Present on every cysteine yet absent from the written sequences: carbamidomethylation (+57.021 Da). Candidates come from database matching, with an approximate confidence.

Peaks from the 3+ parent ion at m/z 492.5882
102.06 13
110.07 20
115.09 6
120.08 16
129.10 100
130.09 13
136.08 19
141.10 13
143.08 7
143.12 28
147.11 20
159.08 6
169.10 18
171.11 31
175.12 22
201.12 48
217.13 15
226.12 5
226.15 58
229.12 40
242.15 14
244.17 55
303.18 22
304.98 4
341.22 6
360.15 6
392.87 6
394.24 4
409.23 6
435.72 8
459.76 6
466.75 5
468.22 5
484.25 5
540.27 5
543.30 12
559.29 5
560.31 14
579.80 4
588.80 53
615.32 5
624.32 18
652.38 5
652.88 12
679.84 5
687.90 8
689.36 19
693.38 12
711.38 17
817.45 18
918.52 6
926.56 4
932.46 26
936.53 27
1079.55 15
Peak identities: 175.12 y1 +R; 303.18 y2 +Q; 560.31 y4 +KE; 689.36 y5 +E; 817.45 y6 +K; 409.23 y6(2+); 466.75 y7(2+) +D; 1079.55 y8 +F; 540.27 y8(2+); 588.80 y9(2+) +P; 392.87 y9(3+); 624.32 y10(2+) +A; 229.12 b2 +VE; 579.80 y9-H2O(2+); 615.32 y10-H2O(2+); 679.84 y11-H2O(2+); 201.12 a2; 360.15 internal PFD; 102.06 immonium E; 120.08 immonium F
Peptide call: VEAPFDKEKEQR
How sure: very strong, 99%
PTMs: none
Theoretical neutral mass: 1474.7416 Da
Mass error: +0.8 ppm
Bonds covered: 9 of 11
Species: Dreissena polymorpha
Precursor neutral mass: 1474.743 Da
Residues the ladder does not order: V1-E2, K9-E10
Probable second peptide in the scan: VAAAPKPKPAPAMPK (3+), giving 147.11 y1; 171.11 b2; 242.15 b3; 244.17 y2; 543.30 y5; 711.38 y7; 936.53 y9

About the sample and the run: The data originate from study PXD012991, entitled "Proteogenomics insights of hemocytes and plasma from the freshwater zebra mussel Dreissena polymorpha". The analysed material came from Dreissena polymorpha. Protease: trypsin. The peptides were measured on Q Exactive.